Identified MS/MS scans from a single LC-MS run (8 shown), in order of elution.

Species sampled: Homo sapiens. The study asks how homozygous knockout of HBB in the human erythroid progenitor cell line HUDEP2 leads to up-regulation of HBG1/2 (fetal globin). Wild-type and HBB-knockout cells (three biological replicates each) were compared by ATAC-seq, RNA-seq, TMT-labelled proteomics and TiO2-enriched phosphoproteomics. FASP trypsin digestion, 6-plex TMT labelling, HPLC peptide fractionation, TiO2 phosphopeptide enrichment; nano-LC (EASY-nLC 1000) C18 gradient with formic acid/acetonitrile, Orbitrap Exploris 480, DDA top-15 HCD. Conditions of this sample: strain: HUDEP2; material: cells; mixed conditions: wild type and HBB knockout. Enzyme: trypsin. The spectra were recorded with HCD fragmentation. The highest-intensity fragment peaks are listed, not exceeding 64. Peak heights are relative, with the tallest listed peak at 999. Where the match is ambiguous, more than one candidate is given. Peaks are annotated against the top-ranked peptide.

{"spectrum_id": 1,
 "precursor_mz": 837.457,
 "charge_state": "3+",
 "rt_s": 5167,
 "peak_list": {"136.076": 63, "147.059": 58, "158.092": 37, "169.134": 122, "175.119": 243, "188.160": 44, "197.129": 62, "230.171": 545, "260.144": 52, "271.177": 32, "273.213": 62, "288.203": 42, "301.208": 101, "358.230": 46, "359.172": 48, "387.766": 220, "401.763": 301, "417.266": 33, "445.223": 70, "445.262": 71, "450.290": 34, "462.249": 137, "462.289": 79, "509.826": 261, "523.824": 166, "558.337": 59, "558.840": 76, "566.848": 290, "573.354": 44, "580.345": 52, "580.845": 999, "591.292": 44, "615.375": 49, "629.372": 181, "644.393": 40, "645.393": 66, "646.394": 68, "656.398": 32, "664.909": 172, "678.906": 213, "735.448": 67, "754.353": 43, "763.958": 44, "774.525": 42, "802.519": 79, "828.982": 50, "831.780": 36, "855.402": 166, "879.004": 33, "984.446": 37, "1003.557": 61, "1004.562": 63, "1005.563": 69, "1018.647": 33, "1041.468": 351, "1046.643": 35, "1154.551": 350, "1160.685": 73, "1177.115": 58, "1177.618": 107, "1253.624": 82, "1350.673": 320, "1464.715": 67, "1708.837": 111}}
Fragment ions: y1 +R (175.119), y2 +I (288.203), y3 +C[+71.0371] (462.249), y4 +E (591.292), y5 +Y (754.353), y6 +T (855.402), y7 +E (984.446), y8 +G (1041.468), y9 +L (1154.551), y10 +V (1253.624), y11 +P (1350.673), y12 +N (1464.715), y14 +PF (1708.837), b1 +[+229.1629]-A (301.208), b2 +G (358.230), b3 +S (445.262), b4 +K[+229.1629] (802.519), b4++ (401.763), b5++ +P (450.290), b6 +F (1046.643), b6++ (523.824), b7 +N (1160.685), b7++ (580.845), b8++ +P (629.372), b9++ +V (678.906), b10++ +L (735.448), b11++ +G (763.958), b13++ +ET (879.004), y1-NH3 (158.092), y2-NH3 (271.177), y3-NH3 (445.223), a1 (273.213), a3 (417.266), a4 (774.525), a6 (1018.647), prec-NH3+++ (831.780), int(PV-CO) (169.134), int(PV) (197.129), int(PFN) (359.172), Y immonium (136.076), cleaved tag (230.171)
Leading candidate: [+229.1629]-AGSK[+229.1629]PFNPVLGETYEC[+71.0371]IR
Confidence: 90%
Other contenders: -

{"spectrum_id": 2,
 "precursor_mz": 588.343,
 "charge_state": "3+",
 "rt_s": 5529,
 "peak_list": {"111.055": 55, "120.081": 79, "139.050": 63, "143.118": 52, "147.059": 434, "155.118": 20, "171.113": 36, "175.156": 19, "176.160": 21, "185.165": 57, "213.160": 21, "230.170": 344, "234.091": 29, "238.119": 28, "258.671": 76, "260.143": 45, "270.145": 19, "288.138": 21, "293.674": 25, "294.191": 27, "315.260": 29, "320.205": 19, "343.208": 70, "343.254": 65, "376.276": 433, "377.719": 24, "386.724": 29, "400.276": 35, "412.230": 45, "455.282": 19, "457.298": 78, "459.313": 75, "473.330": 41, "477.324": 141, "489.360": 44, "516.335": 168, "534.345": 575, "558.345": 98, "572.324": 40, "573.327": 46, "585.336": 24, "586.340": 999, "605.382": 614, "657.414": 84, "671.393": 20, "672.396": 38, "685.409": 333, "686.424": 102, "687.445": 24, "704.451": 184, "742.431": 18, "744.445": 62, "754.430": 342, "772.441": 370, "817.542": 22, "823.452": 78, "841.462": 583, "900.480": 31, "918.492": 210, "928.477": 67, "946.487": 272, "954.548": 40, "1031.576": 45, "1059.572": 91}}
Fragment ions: y1 +K[+229.1629] (376.276), y2 +T (477.324), y3 +G (534.345), y4 +A (605.382), y5 +V (704.451), y6 +L (817.542), b1 +[+229.1629]-L (343.254), b2 +G (400.276), b3 +G (457.298), b4 +E (586.340), b5 +V (685.409), b6 +S (772.441), b7 +C[+71.0371] (946.487), b8 +L (1059.572), y2-H2O (459.313), y3-H2O (516.335), y3-H2O++ (258.671), y4-H2O++ (294.191), b6-H2O (754.430), b7-H2O (928.477), a1 (315.260), a4 (558.345), a5 (657.414), a6 (744.445), a7 (918.492), a8 (1031.576), int(VA-CO) (143.118), int(VA) (171.113), int(LV-CO) (185.165), int(LV) (213.160), int(C[+71.0371]L-CO) (260.143), int(C[+71.0371]L) (288.138), cleaved tag (230.170)
Leading candidate: [+229.1629]-LGGEVSC[+71.0371]LVAGTK[+229.1629]
Confidence: 90%
Other contenders: -
Protein's organism: Homo sapiens

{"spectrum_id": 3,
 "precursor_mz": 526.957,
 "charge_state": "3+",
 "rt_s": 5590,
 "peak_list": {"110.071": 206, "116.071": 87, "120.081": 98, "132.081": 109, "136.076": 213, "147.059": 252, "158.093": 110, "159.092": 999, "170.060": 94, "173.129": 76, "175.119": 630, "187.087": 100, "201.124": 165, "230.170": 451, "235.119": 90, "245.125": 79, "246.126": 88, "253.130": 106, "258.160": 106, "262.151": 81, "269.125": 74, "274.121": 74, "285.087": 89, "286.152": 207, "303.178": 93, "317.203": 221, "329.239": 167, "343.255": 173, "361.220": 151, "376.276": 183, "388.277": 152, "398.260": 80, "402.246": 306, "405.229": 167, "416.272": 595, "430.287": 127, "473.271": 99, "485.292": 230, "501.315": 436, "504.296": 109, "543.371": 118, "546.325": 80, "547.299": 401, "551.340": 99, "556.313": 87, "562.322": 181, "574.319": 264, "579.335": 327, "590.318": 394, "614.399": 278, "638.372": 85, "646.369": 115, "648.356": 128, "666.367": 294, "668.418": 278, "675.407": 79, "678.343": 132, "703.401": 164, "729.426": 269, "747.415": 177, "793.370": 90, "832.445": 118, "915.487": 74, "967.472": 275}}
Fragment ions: y1 +R (175.119), y2 +S (262.151), y3 +V (361.220), y4 +W (547.299), y5 +V (646.369), y6 +T (747.415), b1 +[+229.1629]-V (329.239), b2 +S (416.272), b3 +C[+71.0371] (590.318), b4 +L (703.401), b5 +E (832.445), y1-NH3 (158.093), y2-NH3 (245.125), b2-H2O (398.260), b6-H2O (915.487), a2 (388.277), a3 (562.322), a4 (675.407), W immonium (159.092), cleaved tag (230.170)
Leading candidate: [+229.1629]-VSC[+71.0371]LETVWVSR
Confidence: 90%
Other contenders: -
Protein's organism: Homo sapiens
Probably co-isolated: (+229.16)-SVYSWDIVVQR (3+), giving y2 (303.178), y3 (402.246), y4 (501.315), b3 (579.335), y5 (614.399), b4 (666.367), y6 (729.426), b6 (967.472)

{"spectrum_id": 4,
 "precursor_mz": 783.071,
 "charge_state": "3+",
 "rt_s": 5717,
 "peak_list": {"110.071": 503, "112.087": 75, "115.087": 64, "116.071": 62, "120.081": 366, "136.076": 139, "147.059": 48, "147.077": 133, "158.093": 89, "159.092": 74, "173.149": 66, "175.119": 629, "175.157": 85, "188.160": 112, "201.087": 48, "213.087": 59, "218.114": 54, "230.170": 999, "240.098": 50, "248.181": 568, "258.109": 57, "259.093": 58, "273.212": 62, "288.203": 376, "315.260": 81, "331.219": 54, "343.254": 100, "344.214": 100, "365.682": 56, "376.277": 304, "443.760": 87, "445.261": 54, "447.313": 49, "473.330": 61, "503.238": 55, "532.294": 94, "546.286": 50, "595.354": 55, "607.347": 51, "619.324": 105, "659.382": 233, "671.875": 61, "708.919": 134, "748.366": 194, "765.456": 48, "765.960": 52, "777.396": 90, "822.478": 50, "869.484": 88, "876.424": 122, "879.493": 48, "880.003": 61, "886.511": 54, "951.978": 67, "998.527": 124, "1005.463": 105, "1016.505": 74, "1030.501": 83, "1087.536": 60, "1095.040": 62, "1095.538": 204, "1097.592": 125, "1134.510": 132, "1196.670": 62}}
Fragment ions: y1 +R (175.119), y2 +I (288.203), y4 +EE (546.286), y7 +ALR (886.511), y7++ (443.760), y10++ +VVE (607.347), y11++ +E (671.875), y16++ (951.978), b1 +(+229.16)-N (344.214), b2 +T (445.261), b3 +S (532.294), b4 +S (619.324), b5 +E (748.366), b6 +Q (876.424), b7 +E (1005.463), b8 +E (1134.510), b16++ (1030.501), y1-NH3 (158.093), y7-NH3 (869.484), y8-NH3 (998.527), y9-NH3 (1097.592), y10-NH3 (1196.670), prec-NH3+++ (777.396), R-NH3 immonium (112.087), cleaved tag (230.170)
Leading candidate: (+229.16)-NTSSEQEEVVEALREEIR
Confidence: 99%
Other contenders: -
Modified residues: a TMT 6/10/11-plex tag on the N-terminus; Formula: C94[13C]4H164N27[15N]O38; Bonds covered: 12 of 17; Protein's organism: Homo sapiens

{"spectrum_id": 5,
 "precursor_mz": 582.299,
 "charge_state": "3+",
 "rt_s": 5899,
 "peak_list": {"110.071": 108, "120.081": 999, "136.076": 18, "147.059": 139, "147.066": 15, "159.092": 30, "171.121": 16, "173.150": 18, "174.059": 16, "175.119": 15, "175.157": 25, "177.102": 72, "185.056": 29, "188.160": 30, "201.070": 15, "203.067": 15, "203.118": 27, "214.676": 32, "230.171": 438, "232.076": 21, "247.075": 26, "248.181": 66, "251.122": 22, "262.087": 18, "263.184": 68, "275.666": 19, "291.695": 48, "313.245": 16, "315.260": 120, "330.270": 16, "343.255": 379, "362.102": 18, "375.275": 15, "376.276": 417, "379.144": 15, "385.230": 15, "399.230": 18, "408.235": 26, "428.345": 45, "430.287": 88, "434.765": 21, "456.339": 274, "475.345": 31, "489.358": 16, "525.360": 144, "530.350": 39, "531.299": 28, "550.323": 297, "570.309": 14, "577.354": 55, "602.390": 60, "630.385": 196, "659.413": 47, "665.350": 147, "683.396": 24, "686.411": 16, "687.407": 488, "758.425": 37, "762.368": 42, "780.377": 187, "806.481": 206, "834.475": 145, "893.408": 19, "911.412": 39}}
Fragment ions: y1 +K[+229.1629] (376.276), y2 +C[+71.0371] (550.323), y2++ (275.666), y3 +D (665.350), y4 +D (780.377), y5 +M (911.412), b1 +[+229.1629]-L (343.255), b2 +I (456.339), b3 +C[+71.0371] (630.385), b4 +G (687.407), b5 +F (834.475), y4-H2O (762.368), y5-H2O (893.408), a1 (315.260), a2 (428.345), a3 (602.390), a4 (659.413), a5 (806.481), int(C[+71.0371]G) (232.076), int(MD) (247.075), int(MDD) (362.102), int(C[+71.0371]GF) (379.144), F immonium (120.081), cleaved tag (230.171)
Leading candidate: [+229.1629]-LIC[+71.0371]GFMDDC[+71.0371]K[+229.1629]
Confidence: 90%
Other contenders: -
Protein's organism: Homo sapiens

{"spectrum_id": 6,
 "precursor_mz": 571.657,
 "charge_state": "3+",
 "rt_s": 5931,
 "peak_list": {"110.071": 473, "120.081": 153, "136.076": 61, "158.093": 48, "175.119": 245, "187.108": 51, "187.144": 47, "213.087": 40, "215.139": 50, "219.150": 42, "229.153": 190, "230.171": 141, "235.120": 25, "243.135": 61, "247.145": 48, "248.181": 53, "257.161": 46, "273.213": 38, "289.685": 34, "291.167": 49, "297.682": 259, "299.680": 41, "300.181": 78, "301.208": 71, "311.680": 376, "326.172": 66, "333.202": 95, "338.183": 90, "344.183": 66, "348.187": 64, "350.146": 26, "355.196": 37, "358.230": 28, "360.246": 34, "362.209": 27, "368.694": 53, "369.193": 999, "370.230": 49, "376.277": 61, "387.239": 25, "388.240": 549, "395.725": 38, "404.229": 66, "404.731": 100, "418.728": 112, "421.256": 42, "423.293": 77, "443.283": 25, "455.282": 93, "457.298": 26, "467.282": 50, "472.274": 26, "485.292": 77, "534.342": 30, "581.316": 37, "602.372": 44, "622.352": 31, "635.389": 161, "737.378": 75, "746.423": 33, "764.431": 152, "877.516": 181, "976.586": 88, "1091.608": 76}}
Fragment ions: y1 +R (175.119), y3 +FV (421.256), y4 +I (534.342), y5 +T (635.389), y6 +E (764.431), y7 +L (877.516), y8 +V (976.586), y9 +D (1091.608), b1 +(+229.16)-A (301.208), b2 +S (388.240), b3 +P (485.292), b4 +H (622.352), b4++ (311.680), b5 +D (737.378), b5++ (369.193), b6++ +V (418.728), y1-NH3 (158.093), y2-NH3 (257.161), y3-NH3 (404.229), y6-H2O (746.423), b2-H2O (370.230), b3-H2O (467.282), a1 (273.213), a2 (360.246), a3 (457.298), int(TI-CO) (187.144), int(TI) (215.139), int(FV-CO) (219.150), int(PH) (235.120), int(LE) (243.135), int(FV) (247.145), int(LET-H2O) (326.172), int(LET) (344.183), int(PHD) (350.146), int(TIF) (362.209), H immonium (110.071), F immonium (120.081), cleaved tag (230.171)
Leading candidate: (+229.16)-ASPHDVLETIFVR
Confidence: 99%
Other contenders: -
Modified residues: a TMT 6/10/11-plex tag on the N-terminus; Formula: C75[13C]4H126N19[15N]O22; Bonds covered: 11 of 12; Protein's organism: Homo sapiens

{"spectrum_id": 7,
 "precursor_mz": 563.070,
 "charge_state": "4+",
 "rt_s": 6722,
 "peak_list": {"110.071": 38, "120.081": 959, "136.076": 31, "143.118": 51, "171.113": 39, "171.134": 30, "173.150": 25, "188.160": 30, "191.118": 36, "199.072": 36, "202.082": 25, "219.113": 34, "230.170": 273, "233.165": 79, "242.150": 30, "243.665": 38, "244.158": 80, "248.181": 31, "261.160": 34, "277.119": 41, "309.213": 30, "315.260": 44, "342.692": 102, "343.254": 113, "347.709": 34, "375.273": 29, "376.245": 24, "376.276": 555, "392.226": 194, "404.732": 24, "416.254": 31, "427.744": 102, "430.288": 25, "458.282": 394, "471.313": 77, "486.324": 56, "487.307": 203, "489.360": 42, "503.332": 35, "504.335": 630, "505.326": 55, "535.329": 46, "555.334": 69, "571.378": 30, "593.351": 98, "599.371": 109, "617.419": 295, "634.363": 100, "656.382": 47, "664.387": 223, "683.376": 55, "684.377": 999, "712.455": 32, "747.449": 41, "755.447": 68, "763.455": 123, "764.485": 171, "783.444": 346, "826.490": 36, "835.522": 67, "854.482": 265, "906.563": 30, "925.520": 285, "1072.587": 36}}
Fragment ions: y1 +K(+229.16) (376.276), y3 +EE (634.363), y4 +L (747.449), b1 +(+229.16)-I (343.254), b2 +Q (471.313), b3 +Q (599.371), b4 +L (712.455), y2-H2O (487.307), y2-H2O++ (244.158), a1 (315.260), a3 (571.378), F immonium (120.081), cleaved tag (230.170)
Leading candidate: (+229.16)-IQQLNSNFSQLLEEK(+229.16)
Confidence: 99%
Other contenders: -
Modified residues: a TMT 6/10/11-plex tag on the N-terminus and a TMT 6/10/11-plex tag on K15; Formula: C94[13C]8H167N23[15N]2O31; Bonds covered: 7 of 14; Protein's organism: Homo sapiens

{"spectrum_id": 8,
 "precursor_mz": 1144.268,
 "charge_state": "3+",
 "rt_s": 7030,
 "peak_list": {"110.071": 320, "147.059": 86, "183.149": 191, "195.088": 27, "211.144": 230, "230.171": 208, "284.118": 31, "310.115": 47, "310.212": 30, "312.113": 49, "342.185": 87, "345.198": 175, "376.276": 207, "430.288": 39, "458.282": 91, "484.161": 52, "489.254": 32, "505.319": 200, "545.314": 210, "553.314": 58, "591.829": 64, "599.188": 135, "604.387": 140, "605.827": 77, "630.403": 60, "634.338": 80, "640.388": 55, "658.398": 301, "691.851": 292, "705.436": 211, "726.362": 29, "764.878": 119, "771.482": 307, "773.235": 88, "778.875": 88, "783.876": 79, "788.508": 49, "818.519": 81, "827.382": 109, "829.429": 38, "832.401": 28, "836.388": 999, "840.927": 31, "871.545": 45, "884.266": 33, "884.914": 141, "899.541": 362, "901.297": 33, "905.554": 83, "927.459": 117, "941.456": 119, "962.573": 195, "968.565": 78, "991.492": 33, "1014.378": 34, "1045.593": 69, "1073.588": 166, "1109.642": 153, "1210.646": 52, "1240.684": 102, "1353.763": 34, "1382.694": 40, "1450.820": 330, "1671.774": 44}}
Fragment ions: y1 +K[+229.1629] (376.276), y2 +E (505.319), y3 +V (604.387), y4 +T (705.436), y5 +L (818.519), y6 +S (905.554), y7 +G (962.573), y8 +F (1109.642), y9 +M (1240.684), y10 +L (1353.763), y11 +P (1450.820), b1 +[+229.1629]-D (345.198), b2 +I (458.282), b3 +S (545.314), b4 +I (658.398), b5 +L (771.482), b6 +Q (899.541), b7 +C[+71.0371] (1073.588), b8 +H (1210.646), b8++ (605.827), b9++ +G (634.338), b10 +D (1382.694), b10++ (691.851), b11++ +C[+71.0371] (778.875), b12 +D (1671.774), b12++ (836.388), b13++ +P (884.914), b14++ +L (941.456), b4-H2O (640.388), b12-H2O++ (827.382), a2 (430.288), a4 (630.403), a6 (871.545), a7 (1045.593), int(PL-CO) (183.149), int(HG) (195.088), int(PL) (211.144), int(C[+71.0371]H-CO) (284.118), int(HGD) (310.115), int(PLV) (310.212), int(C[+71.0371]H) (312.113), int(PLM) (342.185), int(C[+71.0371]HGD) (484.161), int(PLMF) (489.254), H immonium (110.071), cleaved tag (230.171)
Leading candidate: [+229.1629]-DISILQC[+71.0371]HGDC[+71.0371]DPLVPLMFGSLTVEK[+229.1629]
Confidence: 90%
Other contenders: -
Protein's organism: Homo sapiens